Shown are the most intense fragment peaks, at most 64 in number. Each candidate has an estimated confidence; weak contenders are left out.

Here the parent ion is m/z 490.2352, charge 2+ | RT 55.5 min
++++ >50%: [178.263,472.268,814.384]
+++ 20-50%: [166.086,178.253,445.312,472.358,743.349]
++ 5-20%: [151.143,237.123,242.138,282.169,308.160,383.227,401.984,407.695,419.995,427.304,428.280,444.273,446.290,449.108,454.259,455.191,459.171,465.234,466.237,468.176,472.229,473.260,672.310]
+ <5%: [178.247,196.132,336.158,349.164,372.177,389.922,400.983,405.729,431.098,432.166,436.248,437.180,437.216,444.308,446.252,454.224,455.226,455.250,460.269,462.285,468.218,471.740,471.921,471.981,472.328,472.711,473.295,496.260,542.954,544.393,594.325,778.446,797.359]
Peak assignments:
* 166.086 = y1 +F
* 237.123 = y2 +A
* 308.160 = y3 +A
* 455.226 = y4 +F
* 468.218 = b5
* 672.310 = b7 +GF
* 743.349 = b8 +A
* 814.384 = b9 +A
* 437.216 = y4-H2O
* 797.359 = b9-NH3
Peptide call: QPNGAGFAAF
Confidence in the match: near certain
Alternative assignments: nothing close
Chemical formula: C45H62N12O13; Theoretical neutral mass: 978.4559 Da; Precursor mass error: -0.1 ppm; Matched intensity: 25%; Protein: Arf-GAP domain and FG repeat-containing protein 1 (AGFG1, P52594); Protein's organism: Homo sapiens

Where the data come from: Species: Homo sapiens. Sample conditions: material: brain tumor tissue; clinical group: medulloblastoma; extract: HLA class I immunoprecipitation (W6/32). Sample preparation did not include digestion with a protease. Instrument: Orbitrap Fusion Lumos (fragmentation by CID).